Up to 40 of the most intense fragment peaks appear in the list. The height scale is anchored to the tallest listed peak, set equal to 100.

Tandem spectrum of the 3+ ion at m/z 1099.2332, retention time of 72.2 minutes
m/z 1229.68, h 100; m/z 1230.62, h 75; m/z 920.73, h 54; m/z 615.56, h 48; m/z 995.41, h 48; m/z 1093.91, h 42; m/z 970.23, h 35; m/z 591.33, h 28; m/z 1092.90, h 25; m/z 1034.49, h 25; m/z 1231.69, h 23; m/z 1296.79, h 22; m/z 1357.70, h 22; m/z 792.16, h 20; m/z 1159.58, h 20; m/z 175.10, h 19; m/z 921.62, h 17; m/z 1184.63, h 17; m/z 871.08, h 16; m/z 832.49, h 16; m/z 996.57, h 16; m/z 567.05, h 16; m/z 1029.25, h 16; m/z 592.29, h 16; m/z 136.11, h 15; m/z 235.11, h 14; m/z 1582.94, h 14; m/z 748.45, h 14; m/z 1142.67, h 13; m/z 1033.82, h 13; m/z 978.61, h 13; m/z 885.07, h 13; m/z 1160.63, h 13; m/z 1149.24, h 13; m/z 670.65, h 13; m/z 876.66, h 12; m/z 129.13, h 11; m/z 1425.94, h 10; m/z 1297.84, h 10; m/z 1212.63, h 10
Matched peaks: 136.11 -> imm Y | 175.10 -> y1 | 567.05 -> y9(2+) | 591.33 -> y5 | 615.56 -> y10(2+) | 748.45 -> b13(2+) | 792.16 -> b14(2+) | 832.49 -> y7 | 885.07 -> b15(2+) | 920.73 -> b16(2+) | 970.23 -> b17(2+) | 995.41 -> y8 | 996.57 -> y8+i | 1034.49 -> b18(2+) | 1159.58 -> b9 | 1160.63 -> b9+i | 1212.63 -> y10-17 | 1229.68 -> y10 | 1230.62 -> y10+i | 1296.79 -> b22(2+) | 1357.70 -> y11 | 1582.94 -> b14
First choice: VLTHFFEREPPAASWAVQPHYQLPTAFR
Estimated confidence: fairly confident
Chemical formula: C156H223N41O39; Calculated mass: 3294.6727 Da; Precursor error: +1.5 ppm; Matched intensity: 69%; Cleavages seen: 13 of 27; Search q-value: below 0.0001; Order not shown by the fragments: V1-E9, P10-A13, P24-F27

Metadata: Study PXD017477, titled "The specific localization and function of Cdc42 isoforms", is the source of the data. The origin of the sample is Homo sapiens. Sample details: strain: HEK; material: cell lysate; extract: GFP-Trap immunoprecipitation, on-bead trypsin/LysC digest; time: 2 days after transfection. Digestion enzyme: trypsin. Mass spectrometer Orbitrap Fusion, fragmentation HCD. Expect fragment mass errors of up to 0.5 m/z.